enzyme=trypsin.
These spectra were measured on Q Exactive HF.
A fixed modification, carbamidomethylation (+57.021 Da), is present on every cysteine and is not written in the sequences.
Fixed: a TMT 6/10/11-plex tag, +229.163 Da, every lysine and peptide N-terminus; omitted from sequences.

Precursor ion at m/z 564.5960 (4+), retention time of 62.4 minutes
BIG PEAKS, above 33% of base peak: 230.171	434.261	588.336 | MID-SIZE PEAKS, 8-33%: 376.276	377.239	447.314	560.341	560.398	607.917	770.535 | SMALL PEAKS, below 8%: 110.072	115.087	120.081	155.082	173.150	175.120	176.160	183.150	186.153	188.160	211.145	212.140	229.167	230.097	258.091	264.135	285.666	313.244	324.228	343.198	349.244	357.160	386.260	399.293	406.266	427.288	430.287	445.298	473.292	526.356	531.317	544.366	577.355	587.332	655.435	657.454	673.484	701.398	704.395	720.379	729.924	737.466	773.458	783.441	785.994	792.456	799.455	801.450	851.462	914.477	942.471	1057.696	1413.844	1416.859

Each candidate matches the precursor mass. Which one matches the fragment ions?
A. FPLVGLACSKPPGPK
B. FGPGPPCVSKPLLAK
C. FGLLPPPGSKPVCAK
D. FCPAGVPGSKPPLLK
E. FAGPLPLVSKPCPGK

The answer is B. Count the b and y ions that match: 2 for A, 14 for B, 4 for C, 2 for D and 2 for E.

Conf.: very strong
Peaks accounted for: 588.336 [b4], 230.171 [tag ion], 434.261 [b2], 770.535 [y5], 560.341 [p-NH3⁴⁺], 376.276 [y1], 447.314 [y2], 560.398 [y3], 377.239 [b1], 607.917 [y7²⁺], 785.994 [y10²⁺], 445.298 [internal-SK], 801.450 [internal-PCVSK], 183.150 [internal-PL-CO], 258.091 [internal-PC], 349.244 [a1], 531.317 [b3], 211.145 [internal-PL], 657.454 [y8²⁺], 673.484 [y4], 737.466 [y9²⁺], 427.288 [internal-SK-H2O], 120.081 [immonium F], 230.097 [internal-PC-CO], 704.395 [internal-CVSK], 430.287 [y2-NH3], 544.366 [internal-VSK], 357.160 [internal-PCV], 406.266 [a2], 155.082 [internal-GP], 655.435 [internal-SKPL], 526.356 [internal-VSK-H2O], 942.471 [b7], 324.228 [internal-PLL], 914.477 [a7]